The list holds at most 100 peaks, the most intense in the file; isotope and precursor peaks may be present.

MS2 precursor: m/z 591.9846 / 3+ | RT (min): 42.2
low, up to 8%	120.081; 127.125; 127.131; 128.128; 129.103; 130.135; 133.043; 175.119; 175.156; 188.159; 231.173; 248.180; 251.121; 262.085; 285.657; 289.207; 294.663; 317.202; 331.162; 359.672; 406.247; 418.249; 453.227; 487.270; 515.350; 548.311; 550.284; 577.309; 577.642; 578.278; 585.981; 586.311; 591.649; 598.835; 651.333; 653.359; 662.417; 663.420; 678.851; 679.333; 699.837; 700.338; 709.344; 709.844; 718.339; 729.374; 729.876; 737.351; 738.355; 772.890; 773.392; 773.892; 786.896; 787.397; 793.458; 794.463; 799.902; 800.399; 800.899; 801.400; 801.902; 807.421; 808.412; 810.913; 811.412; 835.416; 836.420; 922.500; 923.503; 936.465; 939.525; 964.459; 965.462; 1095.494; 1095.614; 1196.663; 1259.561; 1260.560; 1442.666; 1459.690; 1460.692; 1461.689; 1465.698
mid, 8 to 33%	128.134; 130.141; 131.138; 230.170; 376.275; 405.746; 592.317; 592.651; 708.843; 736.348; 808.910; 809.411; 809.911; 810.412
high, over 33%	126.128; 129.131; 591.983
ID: [+229.1629]-STC[+57.0215]TGVEMFRK[+229.1629], 0.99
Mods: a TMT 6/10/11-plex tag on the N-terminus, carbamidomethylation on C3 and a TMT 6/10/11-plex tag on K11; Chemical formula: C70[13C]8H130N18[15N]2O22S2; Calculated mass: 1772.9319 Da; Error: +0.0 ppm; Intensity explained: 74%; Cleavages seen: 9 of 10; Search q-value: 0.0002; Residues the ladder does not order: F9-R10
Labelled peaks:
120.081: F immonium
126.128: reporter
127.125: reporter
127.131: reporter
128.128: reporter
128.134: reporter
129.131: reporter
130.135: reporter
130.141: reporter
131.138: reporter
133.043: C(cam) immonium
230.170: tag ion
231.173: tag ion+i
262.085: int(TC[+57.0215])
289.207: a1
317.202: b1
376.275: y1
405.746: y4^2
406.247: y4^2+i
418.249: b2
515.350: y2-17
548.311: y7^2
550.284: a3
578.278: b3
585.981: prec-18^3
586.311: prec-18^3+i
591.983: prec^3
592.317: prec^3+i
592.651: prec^3+2i
598.835: y8^2
651.333: a4
662.417: y3-17
663.420: y3-17+i
678.851: y9^2
679.333: b4
699.837: b10^2
700.338: b10^2+i
718.339: b5-18
729.374: y10^2
729.876: y10^2+i
736.348: b5
737.351: b5+i
738.355: b5+2i
793.458: y4-17
794.463: y4-17+i
807.421: a6
835.416: b6
836.420: b6+i
922.500: y5-17
923.503: y5-17+i
936.465: a7
939.525: y5
964.459: b7
965.462: b7+i
1095.494: b8
1095.614: y7
1196.663: y8

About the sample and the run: The peptides result from digestion with trypsin.